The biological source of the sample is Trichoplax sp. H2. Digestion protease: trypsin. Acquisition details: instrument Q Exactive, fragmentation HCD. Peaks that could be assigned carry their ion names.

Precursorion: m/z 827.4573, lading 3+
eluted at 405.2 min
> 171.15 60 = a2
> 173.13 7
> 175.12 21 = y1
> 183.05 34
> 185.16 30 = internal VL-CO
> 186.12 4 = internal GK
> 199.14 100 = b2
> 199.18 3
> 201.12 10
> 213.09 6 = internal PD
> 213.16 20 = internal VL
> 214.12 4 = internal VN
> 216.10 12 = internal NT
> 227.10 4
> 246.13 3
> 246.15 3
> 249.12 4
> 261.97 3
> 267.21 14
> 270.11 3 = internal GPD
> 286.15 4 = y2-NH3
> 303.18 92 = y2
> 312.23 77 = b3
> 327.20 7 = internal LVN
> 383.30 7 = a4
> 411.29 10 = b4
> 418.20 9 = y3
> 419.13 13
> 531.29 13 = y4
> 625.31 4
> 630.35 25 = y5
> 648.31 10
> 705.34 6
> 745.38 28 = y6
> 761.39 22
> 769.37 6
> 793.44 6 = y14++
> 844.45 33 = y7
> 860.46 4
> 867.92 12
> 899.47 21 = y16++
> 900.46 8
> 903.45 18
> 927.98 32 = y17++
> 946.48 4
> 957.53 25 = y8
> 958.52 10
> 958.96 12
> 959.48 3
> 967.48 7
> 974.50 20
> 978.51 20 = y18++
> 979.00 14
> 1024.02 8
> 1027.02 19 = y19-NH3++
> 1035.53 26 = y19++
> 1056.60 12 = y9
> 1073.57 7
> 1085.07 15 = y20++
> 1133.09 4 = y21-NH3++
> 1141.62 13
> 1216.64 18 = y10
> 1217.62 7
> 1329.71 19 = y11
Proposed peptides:
- VVLVNTGPDAGKLC(cam)VIVDVIDQR (secure, 99%)
Monoisotopic mass: 2479.3468 Da
Bond coverage: 18 of 22
Source protein: Large ribosomal subunit protein eL14 (TRIADDRAFT_37572, B3RVP0)
Location: 12-34
Measured neutral mass: 2479.350 Da